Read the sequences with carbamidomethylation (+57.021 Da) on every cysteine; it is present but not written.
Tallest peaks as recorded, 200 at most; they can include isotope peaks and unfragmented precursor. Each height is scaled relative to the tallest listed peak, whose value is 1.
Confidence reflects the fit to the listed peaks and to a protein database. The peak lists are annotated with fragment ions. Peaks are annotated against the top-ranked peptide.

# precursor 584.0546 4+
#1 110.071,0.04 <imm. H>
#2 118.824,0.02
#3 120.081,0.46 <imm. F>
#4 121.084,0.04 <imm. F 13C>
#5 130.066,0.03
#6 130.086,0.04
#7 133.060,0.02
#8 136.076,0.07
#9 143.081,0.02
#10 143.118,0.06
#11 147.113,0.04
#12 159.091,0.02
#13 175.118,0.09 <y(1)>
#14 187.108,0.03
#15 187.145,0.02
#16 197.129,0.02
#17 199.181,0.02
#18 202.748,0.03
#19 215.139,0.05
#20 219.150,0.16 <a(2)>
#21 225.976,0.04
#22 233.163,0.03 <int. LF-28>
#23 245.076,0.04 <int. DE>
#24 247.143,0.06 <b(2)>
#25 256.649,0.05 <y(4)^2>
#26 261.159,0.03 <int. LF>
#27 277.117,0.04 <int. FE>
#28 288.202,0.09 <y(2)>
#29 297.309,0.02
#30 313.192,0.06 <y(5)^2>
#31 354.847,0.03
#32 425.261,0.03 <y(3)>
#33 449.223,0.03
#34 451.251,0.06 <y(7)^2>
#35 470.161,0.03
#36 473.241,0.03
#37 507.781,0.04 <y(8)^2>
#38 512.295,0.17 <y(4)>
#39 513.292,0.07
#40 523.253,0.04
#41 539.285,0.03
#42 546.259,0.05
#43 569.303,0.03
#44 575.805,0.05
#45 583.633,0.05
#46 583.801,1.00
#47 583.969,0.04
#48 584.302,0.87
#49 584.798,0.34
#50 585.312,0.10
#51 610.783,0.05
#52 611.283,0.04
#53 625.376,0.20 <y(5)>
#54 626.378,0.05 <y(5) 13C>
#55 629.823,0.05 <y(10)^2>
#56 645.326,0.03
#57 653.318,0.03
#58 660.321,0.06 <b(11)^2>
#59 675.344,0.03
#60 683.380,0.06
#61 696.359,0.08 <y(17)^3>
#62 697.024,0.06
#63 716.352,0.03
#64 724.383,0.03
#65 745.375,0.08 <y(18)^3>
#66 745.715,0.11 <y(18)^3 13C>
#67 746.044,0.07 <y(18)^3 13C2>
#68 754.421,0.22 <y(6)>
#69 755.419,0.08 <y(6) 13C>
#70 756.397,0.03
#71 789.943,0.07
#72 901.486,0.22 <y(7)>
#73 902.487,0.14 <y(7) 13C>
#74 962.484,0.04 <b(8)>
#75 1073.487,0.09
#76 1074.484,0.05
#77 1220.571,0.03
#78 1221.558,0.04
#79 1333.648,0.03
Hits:
* VFM[Oxidation]DRPSLLDELFEISHIR | 99%
Modifications: oxidation on M3; Theoretical neutral mass: 2332.1886 Da; Mass error: +0.3 ppm; Intensity explained: 42%; Bonds covered: 12 of 18; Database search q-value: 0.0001; Source protein: O-acyltransferase (F2P81_012259, A0A6A4STY7); Residues: 454-472; Protein's organism: Scophthalmus maximus; Order not shown by the fragments: M3-L8, D10-E11

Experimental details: Sample: Scophthalmus maximus. Sample details: material: liver lipid droplets; time: 48 hours post-injection; treatment: PBS injection (control). enzyme=trypsin. MS/MS on Q Exactive HF, fragmentation by HCD.